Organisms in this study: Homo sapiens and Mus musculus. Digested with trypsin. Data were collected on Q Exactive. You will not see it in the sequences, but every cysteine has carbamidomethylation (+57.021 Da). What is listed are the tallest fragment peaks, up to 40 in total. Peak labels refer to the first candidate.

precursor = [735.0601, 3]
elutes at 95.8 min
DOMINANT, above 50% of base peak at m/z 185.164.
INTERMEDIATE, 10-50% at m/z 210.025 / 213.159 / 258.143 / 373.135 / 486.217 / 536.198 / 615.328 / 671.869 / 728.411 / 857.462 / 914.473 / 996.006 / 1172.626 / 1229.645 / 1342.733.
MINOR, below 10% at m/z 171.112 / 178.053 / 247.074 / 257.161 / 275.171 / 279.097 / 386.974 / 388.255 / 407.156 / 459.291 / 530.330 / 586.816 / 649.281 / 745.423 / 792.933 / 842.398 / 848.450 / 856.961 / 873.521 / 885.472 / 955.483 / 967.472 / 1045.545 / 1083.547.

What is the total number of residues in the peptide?
It contains 20 residues.

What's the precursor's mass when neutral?
Result 2202.158 Da; calc: (m/z − 1.00728) × 3.

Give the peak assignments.
275.171  y2
388.255  y3
459.291  y4
530.330  y5
745.423  y7
873.521  y8
1172.626  y11
586.816  y11^2
1229.645  y12
615.328  y12^2
1342.733  y13
671.869  y13^2
728.411  y14^2
792.933  y15^2
856.961  y16^2
914.473  y17^2
996.006  y18^2
1045.545  y19^2
213.159  b2
257.161  y2-18
258.143  y2-17
848.450  y16-17^2
185.164  a2
171.112  int LG
279.097  int YD
373.135  int DQE
407.156  int YDQ
486.217  int DQEL
536.198  int YDQE
857.462  y16^2 iso1

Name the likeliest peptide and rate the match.
  LVYDQELLGPSDKSQAALQK [99%]

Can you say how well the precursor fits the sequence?
The m/z should be 735.0583 in theory, so the error is +2.4 ppm.

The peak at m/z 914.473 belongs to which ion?
You are looking at y17^2 at m/z 914.473, which corresponds to the last 17 residues (DQELLGPSDKSQAALQK), charge 2+.

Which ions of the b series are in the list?
b2.

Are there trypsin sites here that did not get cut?
1; cleavage was missed after K13.